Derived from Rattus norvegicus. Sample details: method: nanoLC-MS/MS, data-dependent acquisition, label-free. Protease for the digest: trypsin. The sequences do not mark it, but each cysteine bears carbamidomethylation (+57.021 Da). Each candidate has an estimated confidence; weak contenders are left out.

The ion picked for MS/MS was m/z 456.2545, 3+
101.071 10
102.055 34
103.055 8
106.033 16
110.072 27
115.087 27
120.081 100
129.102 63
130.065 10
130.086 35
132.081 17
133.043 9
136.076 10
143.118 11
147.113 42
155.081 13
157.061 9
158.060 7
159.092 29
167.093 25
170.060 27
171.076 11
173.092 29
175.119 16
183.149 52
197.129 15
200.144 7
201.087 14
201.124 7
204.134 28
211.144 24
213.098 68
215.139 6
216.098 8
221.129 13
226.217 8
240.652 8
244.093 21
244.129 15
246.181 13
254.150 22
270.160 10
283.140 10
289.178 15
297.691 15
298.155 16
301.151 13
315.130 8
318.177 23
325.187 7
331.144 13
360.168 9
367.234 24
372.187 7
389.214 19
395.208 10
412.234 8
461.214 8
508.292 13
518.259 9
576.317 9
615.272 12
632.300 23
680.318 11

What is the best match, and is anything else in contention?
- WKPLPINEANGK (very high, 99%)

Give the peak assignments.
[(147.11, "y1"), (204.13, "y2"), (318.18, "y3"), (389.21, "y4"), (518.26, "y5"), (632.30, "y6"), (412.23, "b3"), (129.10, "y1-H2O"), (130.09, "y1-NH3"), (301.15, "y3-NH3"), (372.19, "y4-NH3"), (615.27, "y6-NH3"), (298.16, "b2-NH3"), (395.21, "b3-NH3"), (508.29, "b4-NH3"), (315.13, "internal-NEA"), (325.19, "internal-PIN"), (102.06, "imm E"), (159.09, "imm W")]

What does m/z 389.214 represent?
The identity of the m/z 389.214 peak is y4: the last 4 residues (ANGK), charge 1+.

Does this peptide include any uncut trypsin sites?
Missed cleavages: none.